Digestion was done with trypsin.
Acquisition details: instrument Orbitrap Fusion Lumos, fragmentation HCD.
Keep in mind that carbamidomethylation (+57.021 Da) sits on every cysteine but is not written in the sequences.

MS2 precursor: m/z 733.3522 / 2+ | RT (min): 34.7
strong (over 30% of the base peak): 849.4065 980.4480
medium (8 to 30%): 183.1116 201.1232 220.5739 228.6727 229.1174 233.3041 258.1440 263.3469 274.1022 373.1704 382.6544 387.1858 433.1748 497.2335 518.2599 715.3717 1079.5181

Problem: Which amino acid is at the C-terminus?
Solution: Residue: lysine (K).

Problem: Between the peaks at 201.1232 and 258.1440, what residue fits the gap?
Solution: The spacing comes out at 57.0208. That corresponds to glycine (G), residue mass 57.0215.

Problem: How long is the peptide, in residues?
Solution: Peptide length = 13 residues.

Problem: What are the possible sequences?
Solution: ISGEVMPYADQQK
P(correct): 0.99

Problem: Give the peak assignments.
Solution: 849.4065 (y_7); 980.4480 (y_8); 373.1704 (internal SGEV); 1079.5181 (y_9); 274.1022 (internal SGE); 201.1232 (b_2); 229.1174 (internal EV); 258.1440 (b_3); 518.2599 (y_4); 387.1858 (b_4); 183.1116 (b_2-H2O)

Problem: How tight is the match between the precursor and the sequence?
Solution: Computed m/z 733.3532, giving -1.4 ppm error.

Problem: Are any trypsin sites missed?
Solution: There are none.

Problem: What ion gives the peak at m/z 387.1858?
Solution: m/z 387.1858 is assigned as b_4, that is, the first 4 residues (ISGE), charge 1+.

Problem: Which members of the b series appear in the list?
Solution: b2, b3 and b4.